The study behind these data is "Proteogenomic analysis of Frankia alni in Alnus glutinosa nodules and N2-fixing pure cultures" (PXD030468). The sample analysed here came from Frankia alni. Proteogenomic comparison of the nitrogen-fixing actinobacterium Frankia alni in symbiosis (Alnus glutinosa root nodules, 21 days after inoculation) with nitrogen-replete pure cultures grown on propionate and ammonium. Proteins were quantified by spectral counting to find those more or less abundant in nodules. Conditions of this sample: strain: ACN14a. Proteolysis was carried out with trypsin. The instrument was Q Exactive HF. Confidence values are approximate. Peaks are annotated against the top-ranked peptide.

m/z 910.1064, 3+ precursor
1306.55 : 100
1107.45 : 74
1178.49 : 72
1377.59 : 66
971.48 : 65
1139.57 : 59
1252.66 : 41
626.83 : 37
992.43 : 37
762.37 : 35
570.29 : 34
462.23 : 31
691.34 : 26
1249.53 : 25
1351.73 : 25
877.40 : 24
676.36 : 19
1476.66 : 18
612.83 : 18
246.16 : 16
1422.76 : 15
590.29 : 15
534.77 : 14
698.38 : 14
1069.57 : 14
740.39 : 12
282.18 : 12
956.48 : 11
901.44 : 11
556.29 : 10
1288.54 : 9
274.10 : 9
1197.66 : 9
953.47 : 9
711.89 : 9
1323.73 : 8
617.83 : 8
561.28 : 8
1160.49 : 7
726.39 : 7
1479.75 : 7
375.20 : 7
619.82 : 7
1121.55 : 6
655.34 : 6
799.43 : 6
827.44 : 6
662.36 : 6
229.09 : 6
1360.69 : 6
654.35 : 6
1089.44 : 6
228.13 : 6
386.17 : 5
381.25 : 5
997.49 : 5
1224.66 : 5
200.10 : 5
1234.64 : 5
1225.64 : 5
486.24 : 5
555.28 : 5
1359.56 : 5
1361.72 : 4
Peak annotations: y13 1306.55 | y10 1107.45 | y11 1178.49 | y14 1377.59 | b9 971.48 | b11 1139.57 | b12 1252.66 | b12++ 626.83 | y9 992.43 | y7 762.37 | b11++ 570.29 | y4 462.23 | y6 691.34 | y12 1249.53 | b13 1351.73 | y8 877.40 | b13++ 676.36 | y15 1476.66 | y2 246.16 | b14 1422.76 | y5 590.29 | b10++ 534.77 | b6 698.38 | b15++ 740.39 | internal PAL 282.18 | y13-H2O 1288.54 | internal TGD 274.10 | b9-H2O 953.47 | b14++ 711.89 | a13 1323.73 | b12-H2O++ 617.83 | b11-H2O++ 561.28 | y11-H2O 1160.49 | y3 375.20 | b11-H2O 1121.55 | b7 799.43 | y10-H2O 1089.44 | internal VAG 228.13 | internal PALV 381.25 | a12 1224.66 | internal AGA 200.10 | b12-H2O 1234.64 | b9++ 486.24
Assignment: ERELGITGDPALVAGAADDDATQSERA, 0.99
PTMs: none
Formula: C111H182N34O46
Calculated monoisotopic mass: 2727.2947 Da
Precursor error: +1.0 ppm
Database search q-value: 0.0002
Protein match: Large ribosomal subunit protein uL29 (rpmC, Q0RRR3)
Residues: 63-89
Precursor neutral mass: 2727.297 Da
Residues whose order the peaks leave open: E1-I6, G8-D9, R26-A27